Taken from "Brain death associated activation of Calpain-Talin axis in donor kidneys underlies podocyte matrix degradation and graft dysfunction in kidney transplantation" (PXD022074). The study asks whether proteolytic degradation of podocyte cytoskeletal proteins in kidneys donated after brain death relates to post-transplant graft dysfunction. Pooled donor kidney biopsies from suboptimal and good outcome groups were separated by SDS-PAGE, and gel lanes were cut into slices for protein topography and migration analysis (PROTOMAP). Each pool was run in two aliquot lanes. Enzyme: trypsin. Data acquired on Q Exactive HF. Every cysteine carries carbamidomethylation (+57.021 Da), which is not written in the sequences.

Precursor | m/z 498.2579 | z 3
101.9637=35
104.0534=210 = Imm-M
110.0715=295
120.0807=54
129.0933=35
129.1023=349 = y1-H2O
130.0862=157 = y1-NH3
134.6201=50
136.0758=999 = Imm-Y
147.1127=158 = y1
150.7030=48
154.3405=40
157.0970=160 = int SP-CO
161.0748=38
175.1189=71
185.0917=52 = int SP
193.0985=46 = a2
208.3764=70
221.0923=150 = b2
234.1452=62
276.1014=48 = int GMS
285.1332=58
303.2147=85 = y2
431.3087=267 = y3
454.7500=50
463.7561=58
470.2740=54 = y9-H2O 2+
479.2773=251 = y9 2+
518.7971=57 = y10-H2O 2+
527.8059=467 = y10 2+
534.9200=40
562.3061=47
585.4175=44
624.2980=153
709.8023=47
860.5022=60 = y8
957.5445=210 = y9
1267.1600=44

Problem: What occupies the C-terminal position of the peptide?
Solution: The residue is lysine (K).

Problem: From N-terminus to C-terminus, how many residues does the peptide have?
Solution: The peptide is 14 residues long.

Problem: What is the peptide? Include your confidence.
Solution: YGMSPPGSVADKRK
Assignment confidence: confident, 99%